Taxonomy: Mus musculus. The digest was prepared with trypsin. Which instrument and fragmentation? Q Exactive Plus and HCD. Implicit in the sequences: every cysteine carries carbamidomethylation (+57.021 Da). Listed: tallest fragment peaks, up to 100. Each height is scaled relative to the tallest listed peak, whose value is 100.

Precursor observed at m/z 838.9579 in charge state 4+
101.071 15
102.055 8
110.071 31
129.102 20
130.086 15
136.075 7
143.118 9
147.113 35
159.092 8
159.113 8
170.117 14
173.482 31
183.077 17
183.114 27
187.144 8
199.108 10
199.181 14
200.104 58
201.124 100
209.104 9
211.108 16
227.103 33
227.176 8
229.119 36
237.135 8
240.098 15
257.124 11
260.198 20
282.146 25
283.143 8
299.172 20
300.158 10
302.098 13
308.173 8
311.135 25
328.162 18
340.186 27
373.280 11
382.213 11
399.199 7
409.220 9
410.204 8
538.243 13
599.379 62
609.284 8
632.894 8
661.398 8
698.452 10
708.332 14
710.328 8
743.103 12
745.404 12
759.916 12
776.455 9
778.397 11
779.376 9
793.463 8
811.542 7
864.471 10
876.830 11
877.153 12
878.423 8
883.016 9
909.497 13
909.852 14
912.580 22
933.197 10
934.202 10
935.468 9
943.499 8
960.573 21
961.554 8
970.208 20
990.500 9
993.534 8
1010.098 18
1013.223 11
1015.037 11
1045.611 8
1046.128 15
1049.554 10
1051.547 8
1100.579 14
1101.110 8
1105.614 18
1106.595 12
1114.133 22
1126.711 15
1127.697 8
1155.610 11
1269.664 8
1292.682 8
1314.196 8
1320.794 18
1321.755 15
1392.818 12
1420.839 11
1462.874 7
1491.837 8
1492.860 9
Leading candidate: EVAQQAVDADVHAVGVSTLAAGHK(hib)TLVPELIK
Estimated confidence: 0.90
Modifications: hydroxyisobutyrylation on K24 | Error: -0.4 ppm | Matched intensity: 52% | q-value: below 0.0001
Fragment assignments:
  147.113 y1 +K
  260.198 y2 +I
  373.280 y3 +L
  187.144 y3²⁺
  599.379 y5 +PE
  698.452 y6 +V
  811.542 y7 +L
  912.580 y8 +T
  1126.711 y9 +K(hib)
  1320.794 y11 +GH
  1462.874 y13 +AA
  960.573 y18²⁺
  1010.098 y19²⁺ +V
  1045.611 y20²⁺ +A
  1114.133 y21²⁺ +H
  743.103 y21³⁺
  909.497 y26³⁺
  933.197 y27³⁺ +A
  229.119 b2 +EV
  300.158 b3 +A
  129.102 y1-H2O
  130.086 y1-NH3
  1105.614 y21-NH3²⁺
  211.108 b2-H2O
  282.146 b3-H2O
  410.204 b4-H2O
  102.055 a1
  201.124 a2
  200.104 int AAG
  299.172 int VAQ
  302.098 int DAD
  308.173 int VHA
  328.162 int AQQ
  340.186 int PEL
  399.199 int AQQA
  409.220 int GHK(hib)
  101.071 imm Q
  110.071 imm H